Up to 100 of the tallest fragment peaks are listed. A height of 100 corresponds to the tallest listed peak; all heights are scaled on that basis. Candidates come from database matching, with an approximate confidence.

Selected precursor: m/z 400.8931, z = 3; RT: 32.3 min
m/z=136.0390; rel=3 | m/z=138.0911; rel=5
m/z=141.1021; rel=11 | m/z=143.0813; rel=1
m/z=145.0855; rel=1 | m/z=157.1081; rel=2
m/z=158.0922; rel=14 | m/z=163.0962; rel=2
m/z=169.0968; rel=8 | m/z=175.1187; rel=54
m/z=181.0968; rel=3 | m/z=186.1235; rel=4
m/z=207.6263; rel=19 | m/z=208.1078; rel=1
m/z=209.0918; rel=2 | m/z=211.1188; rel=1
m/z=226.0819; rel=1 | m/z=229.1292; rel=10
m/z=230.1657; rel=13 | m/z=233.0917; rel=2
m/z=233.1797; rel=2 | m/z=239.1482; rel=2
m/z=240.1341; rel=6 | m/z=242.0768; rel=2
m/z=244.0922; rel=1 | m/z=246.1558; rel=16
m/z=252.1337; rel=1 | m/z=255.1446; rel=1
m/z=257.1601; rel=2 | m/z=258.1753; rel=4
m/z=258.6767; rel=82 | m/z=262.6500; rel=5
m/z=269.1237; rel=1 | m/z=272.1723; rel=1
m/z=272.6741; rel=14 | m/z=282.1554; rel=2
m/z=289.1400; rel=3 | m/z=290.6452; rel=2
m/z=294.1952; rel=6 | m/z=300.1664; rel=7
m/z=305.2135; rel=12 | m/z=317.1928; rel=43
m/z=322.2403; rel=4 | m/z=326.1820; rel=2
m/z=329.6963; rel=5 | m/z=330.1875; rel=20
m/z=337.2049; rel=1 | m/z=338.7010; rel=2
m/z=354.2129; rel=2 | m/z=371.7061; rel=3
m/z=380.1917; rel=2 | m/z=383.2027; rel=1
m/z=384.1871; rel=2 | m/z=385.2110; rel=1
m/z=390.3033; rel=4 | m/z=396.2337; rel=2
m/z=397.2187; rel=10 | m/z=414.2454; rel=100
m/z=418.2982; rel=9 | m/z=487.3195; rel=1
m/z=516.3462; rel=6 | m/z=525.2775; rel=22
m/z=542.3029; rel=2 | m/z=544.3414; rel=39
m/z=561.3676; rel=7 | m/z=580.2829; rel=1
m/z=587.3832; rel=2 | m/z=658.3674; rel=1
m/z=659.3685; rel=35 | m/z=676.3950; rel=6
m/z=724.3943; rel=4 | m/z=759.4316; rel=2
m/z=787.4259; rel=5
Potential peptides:
- [+304.2071]-LS[-18.0106]GDQPAAR [0.90]
Calculated monoisotopic mass: 1199.6583 Da; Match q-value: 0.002; Neutral mass: 1199.657 Da; Order taken from the database: none
Peak assignments: internal-PA-CO at 141.1021; internal-AA at 143.0813; y1-H2O at 157.1081; y1-NH3 at 158.0922; internal-PA at 169.0968; y1 at 175.1187; y4(2+) at 207.6263; y2-NH3 at 229.1292; internal-PAA at 240.1341; internal-S[-18.0106]GD at 242.0768; internal-DQ at 244.0922; y2 at 246.1558; y3-NH3 at 300.1664; whole tag at 305.2135; y3 at 317.1928; a1 at 390.3033; y4-H2O at 396.2337; y4-NH3 at 397.2187; y4 at 414.2454; b1 at 418.2982; b2 at 487.3195; a3 at 516.3462; y5-NH3 at 525.2775; y5 at 542.3029; b3 at 544.3414; b4 at 659.3685; a5 at 759.4316; b5 at 787.4259

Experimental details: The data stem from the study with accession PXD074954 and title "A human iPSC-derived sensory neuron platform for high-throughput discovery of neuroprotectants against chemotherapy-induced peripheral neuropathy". organism=Homo sapiens. Protease for the digest: trypsin. Acquisition details: instrument Orbitrap Ascend, fragmentation HCD.